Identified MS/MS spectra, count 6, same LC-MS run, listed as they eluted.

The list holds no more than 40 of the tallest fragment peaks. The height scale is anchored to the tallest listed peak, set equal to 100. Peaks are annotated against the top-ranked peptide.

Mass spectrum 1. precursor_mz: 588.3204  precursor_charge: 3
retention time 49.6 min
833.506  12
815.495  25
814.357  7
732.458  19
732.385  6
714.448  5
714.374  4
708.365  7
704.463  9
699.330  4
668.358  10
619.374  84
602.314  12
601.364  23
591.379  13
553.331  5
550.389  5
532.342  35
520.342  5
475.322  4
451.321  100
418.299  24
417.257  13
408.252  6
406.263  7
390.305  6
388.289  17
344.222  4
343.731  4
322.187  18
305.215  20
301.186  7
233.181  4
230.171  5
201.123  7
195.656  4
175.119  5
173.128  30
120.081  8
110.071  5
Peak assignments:
* 173.128 = internal SI-CO
* 201.123 = internal SI
* 305.215 = cleaved tag
* 390.305 = a(1)
* 418.299 = b(1)
* 451.321 = y(1)
* 532.342 = b(2)
* 591.379 = a(3)
* 601.364 = b(3)-H2O
* 602.314 = y(2)
* 619.374 = b(3)
* 699.330 = y(3)-NH3
* 704.463 = a(4)
* 714.448 = b(4)-H2O
* 732.458 = b(4)
* 814.357 = y(4)-NH3
* 815.495 = b(5)-H2O
* 833.506 = b(5)
What it could be: {"[TMTpro]-INSITVDNC[Trioxidation]K[TMTpro]": "high"}

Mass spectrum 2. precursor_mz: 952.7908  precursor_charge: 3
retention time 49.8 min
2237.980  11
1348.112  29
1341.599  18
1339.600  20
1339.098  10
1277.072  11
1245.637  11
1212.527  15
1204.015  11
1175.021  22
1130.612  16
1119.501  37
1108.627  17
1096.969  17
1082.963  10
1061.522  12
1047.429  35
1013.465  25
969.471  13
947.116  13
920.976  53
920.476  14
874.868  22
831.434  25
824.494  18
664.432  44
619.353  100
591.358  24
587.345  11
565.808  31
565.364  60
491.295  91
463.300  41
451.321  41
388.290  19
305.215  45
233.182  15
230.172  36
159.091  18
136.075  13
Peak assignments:
* 136.075 = imm Y
* 159.091 = imm W
* 305.215 = cleaved tag
* 451.321 = y(1)
* 463.300 = a(1)
* 491.295 = b(1)
* 565.364 = y(2)
* 591.358 = a(2)
* 619.353 = b(2)
* 664.432 = y(3)
* 831.434 = b(4)
* 947.116 = p-NH3 3+
* 1013.465 = y(15) 2+
* 1061.522 = b(6)
* 1108.627 = y(8)
* 1119.501 = y(17) 2+
* 1175.021 = y(18)-NH3 2+
* 1245.637 = y(9)
What it could be: {"[TMTpro]-WQPDTEEEYEDSSGNVVNK[TMTpro], carrying a sodium ion in place of a proton (+21.982 Da) at an undetermined site": "high"}

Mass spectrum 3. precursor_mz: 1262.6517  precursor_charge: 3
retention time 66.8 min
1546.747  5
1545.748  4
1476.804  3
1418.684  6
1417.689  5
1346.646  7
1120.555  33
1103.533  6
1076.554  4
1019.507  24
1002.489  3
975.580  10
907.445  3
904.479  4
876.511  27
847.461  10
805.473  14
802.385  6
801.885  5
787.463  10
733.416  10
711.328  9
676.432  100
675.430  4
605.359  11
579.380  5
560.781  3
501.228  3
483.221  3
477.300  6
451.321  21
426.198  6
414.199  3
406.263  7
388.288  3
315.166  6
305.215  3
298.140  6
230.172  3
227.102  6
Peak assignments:
* 227.102 = internal PE
* 298.140 = internal PEA
* 305.215 = cleaved tag
* 315.166 = internal SNL
* 406.263 = b(1)
* 414.199 = internal QGLD
* 426.198 = internal PEAQ
* 451.321 = y(1)
* 477.300 = b(2)
* 483.221 = internal PEAQG
* 579.380 = y(2)
* 605.359 = b(3)
* 676.432 = y(3)
* 733.416 = b(4)
* 787.463 = y(4)-H2O
* 805.473 = y(4)
* 847.461 = b(5)
* 876.511 = y(5)
* 904.479 = b(6)
* 975.580 = y(6)
* 1002.489 = b(7)-NH3
* 1019.507 = b(7)
* 1103.533 = b(8)-NH3
* 1120.555 = b(8)
* 1346.646 = b(10)
* 1417.689 = b(11)
* 1418.684 = b(11) iso1
* 1545.748 = b(12)
* 1546.747 = b(12) iso1
What it could be: {"[TMTpro]-TAQQNGDTPEAQGLDITTYGESNLVAEPQK[TMTpro] selected as M+2": "high", "[TMTpro]-TAQQNGDTPEAQGLDITTYGESN[Deamidated]LVAEPQK[TMTpro] selected as M+1": "very low"}
A deamidated peptide is hard to tell from a heavier isotope of the unmodified one.

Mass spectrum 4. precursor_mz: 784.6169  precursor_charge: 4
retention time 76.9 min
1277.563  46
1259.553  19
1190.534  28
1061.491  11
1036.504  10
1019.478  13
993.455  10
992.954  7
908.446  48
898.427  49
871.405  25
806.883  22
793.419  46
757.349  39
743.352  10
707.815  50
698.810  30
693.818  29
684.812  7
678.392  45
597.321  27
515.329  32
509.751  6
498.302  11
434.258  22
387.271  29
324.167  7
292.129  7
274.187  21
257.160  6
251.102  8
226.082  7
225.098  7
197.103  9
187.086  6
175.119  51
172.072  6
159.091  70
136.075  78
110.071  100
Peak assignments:
* 110.071 = imm H
* 136.075 = imm Y
* 159.091 = imm W
* 172.072 = internal GN
* 175.119 = y(1)
* 197.103 = internal SH-CO
* 225.098 = internal SH
* 257.160 = y(2)-NH3
* 274.187 = y(2)
* 292.129 = internal YQ
* 324.167 = internal SHV
* 387.271 = y(3)
* 434.258 = b(1)
* 498.302 = y(4)-NH3
* 509.751 = y(8)-H2O 2+
* 515.329 = y(4)
* 597.321 = b(2)
* 678.392 = y(5)
* 698.810 = b(8)-H2O 2+
* 707.815 = b(8) 2+
* 757.349 = b(9) 2+
* 793.419 = y(6)
* 806.883 = b(10) 2+
* 871.405 = b(11) 2+
* 898.427 = b(4)
* 908.446 = y(7)
* 992.954 = b(13) 2+
* 993.455 = b(13) 2+ iso1
* 1019.478 = y(8)-NH3
* 1036.504 = y(8)
* 1061.491 = b(5)
* 1190.534 = b(6)
* 1259.553 = b(7)-H2O
* 1277.563 = b(7)
What it could be: {"[TMTpro]-EYWDYESHVVEWGNQDDYQLVR selected as M+1": "high"}

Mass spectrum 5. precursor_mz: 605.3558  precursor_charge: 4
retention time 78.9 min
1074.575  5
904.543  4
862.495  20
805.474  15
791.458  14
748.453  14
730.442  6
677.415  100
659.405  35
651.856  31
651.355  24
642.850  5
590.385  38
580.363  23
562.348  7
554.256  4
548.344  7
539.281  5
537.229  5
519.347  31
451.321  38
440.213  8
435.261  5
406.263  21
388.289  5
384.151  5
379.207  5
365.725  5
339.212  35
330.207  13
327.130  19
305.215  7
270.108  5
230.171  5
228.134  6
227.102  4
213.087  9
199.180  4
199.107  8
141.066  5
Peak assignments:
* 199.107 = internal PE-CO
* 213.087 = internal PD
* 227.102 = internal PE
* 228.134 = internal NL
* 270.108 = internal GPD
* 305.215 = cleaved tag
* 327.130 = internal PDN
* 330.207 = y(3)-H2O 2+
* 339.212 = y(3) 2+
* 384.151 = internal GPDN
* 406.263 = b(1)
* 440.213 = internal PDNL
* 451.321 = y(1)
* 519.347 = b(2)
* 539.281 = internal PDNLV
* 562.348 = y(2)-H2O
* 580.363 = y(2)
* 590.385 = b(3)
* 659.405 = b(4)-H2O
* 677.415 = b(4)
* 730.442 = b(5)-H2O
* 748.453 = b(5)
* 791.458 = y(4)
* 805.474 = b(6)
* 862.495 = b(7)
* 904.543 = y(5)
* 1074.575 = b(9)
What it could be: {"[TMTpro]-TLASAGGPDNLVLLNPEK[TMTpro] selected as M+1": "very high"}

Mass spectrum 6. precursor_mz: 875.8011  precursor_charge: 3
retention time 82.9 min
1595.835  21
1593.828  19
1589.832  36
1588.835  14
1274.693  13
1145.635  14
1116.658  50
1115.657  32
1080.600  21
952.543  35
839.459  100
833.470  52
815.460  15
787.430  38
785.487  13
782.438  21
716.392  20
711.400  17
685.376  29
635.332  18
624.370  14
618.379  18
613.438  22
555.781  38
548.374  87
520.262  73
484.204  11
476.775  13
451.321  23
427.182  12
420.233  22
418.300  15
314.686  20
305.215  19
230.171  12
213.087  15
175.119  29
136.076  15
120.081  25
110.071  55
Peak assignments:
* 110.071 = imm H
* 120.081 = imm F
* 136.076 = imm Y
* 175.119 = y(1)
* 305.215 = cleaved tag
* 520.262 = b(6) 2+
* 555.781 = b(7) 2+
* 613.438 = y(5)
* 716.392 = b(3)
* 785.487 = y(7)
* 787.430 = b(4)
* 1145.635 = y(10)
What it could be: {"[TMTpro]-TYFAHDALQQC[Carbamidomethyl]TVGDIVLLR selected as M+1": "high"}

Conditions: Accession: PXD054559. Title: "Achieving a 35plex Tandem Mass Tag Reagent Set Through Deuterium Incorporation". The sample originates from Homo sapiens. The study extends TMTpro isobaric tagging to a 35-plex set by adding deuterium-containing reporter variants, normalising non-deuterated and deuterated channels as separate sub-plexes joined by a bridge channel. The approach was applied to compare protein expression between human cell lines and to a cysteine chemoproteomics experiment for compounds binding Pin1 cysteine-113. Experimental condition: material: cells. Peptides were produced with trypsin as the protease. Fragmentation = HCD.